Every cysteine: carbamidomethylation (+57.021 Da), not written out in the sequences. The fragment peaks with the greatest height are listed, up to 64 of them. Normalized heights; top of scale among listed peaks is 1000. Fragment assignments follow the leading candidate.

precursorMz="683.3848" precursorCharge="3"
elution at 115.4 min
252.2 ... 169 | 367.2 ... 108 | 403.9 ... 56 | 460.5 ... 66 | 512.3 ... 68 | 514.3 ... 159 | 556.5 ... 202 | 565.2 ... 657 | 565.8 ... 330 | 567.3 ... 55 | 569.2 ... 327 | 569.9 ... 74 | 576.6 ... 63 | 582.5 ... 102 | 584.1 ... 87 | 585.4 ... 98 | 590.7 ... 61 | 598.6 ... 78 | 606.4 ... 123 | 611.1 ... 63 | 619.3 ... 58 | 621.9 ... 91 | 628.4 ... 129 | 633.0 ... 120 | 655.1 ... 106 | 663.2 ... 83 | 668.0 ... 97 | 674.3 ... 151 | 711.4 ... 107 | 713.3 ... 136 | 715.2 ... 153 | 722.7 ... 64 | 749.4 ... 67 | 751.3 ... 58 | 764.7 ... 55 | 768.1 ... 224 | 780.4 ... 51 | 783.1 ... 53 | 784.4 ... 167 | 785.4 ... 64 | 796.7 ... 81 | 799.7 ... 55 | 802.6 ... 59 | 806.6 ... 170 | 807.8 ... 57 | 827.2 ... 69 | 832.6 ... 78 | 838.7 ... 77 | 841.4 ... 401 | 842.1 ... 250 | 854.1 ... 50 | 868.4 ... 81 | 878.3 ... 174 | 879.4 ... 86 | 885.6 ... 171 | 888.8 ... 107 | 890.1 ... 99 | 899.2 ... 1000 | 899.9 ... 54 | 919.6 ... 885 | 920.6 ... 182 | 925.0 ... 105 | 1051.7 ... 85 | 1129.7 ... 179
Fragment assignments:
y2 +PK[+8.0142]	252.2
y3 +D	367.2
y4 +F	514.3
y5 +A	585.4
y6 +Q	713.3
y7 +A	784.4
y10 +PFT	1129.7
y10^2+	565.2
y11^2+ +L	621.9
y16^2+	925.0
b7	806.6
b7^2+	403.9
b8 +L	919.6
b8^2+	460.5
b10^2+ +PF	582.5
b11^2+ +T	633.0
b14^2+ +AQA	768.1
b15^2+ +F	841.4
b16^2+ +D	899.2
y5-18	567.3
b15-18^2+	832.6
b16-18^2+	890.1
y8-17 or y15^2+	868.4
y7 iso1	785.4
b8 iso1	920.6
Top hit: SLINK[+8.0142]EILPFTAQAFDPK[+8.0142] (high, 99%)
PTMs: a heavy SILAC label on K5 and a heavy SILAC label on K18
Elemental formula: C83[13C]12H150N18[15N]4O27
Calculated monoisotopic mass: 2047.1325 Da
Error: +0.0 ppm
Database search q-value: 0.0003
Protein match: Alkyl hydroperoxide reductase C (ahpC, P0A0B5)
Residues: 2-19
Taxon: Staphylococcus aureus
Precursor neutral mass: 2047.133 Da

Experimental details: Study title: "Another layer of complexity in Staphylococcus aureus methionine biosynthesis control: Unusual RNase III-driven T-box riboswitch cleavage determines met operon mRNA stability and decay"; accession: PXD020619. The biological source of the sample is Staphylococcus aureus subsp. aureus str. Newman. The proteins were cleaved with trypsin. Tandem mass spectra were obtained by CID. Fragment masses are of low resolution, good to about 0.5 m/z.